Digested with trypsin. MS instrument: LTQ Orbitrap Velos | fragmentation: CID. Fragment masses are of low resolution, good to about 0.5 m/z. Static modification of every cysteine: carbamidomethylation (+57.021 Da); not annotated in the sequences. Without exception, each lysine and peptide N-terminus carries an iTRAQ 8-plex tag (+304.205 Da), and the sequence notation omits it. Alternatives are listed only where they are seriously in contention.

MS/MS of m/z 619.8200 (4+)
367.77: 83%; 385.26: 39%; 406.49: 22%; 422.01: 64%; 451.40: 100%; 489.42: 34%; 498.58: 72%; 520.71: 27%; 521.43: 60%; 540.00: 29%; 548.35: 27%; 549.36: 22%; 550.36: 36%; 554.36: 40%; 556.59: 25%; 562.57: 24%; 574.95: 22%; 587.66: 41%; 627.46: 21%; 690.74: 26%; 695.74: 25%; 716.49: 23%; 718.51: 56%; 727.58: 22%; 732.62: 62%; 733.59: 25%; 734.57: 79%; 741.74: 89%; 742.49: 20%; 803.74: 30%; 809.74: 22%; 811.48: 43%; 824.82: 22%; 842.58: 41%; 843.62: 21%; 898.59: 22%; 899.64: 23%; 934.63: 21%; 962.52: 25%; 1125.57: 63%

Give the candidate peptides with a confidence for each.
TLHADPGDDPGTPSPSPEIIR (99%)

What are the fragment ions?
y5 (627.46) | y7 (811.48) | y8 (898.59) | b4 (727.58) | b5 (842.58) | b5^2 (422.01) | b8^2 (556.59) | b11^2 (690.74) | b12^2 (741.74) | y10-H2O^2 (540.00) | y7^2 or b1 (406.49) | y9^2 or b7^2 (498.58) | b5 iso1 (843.62)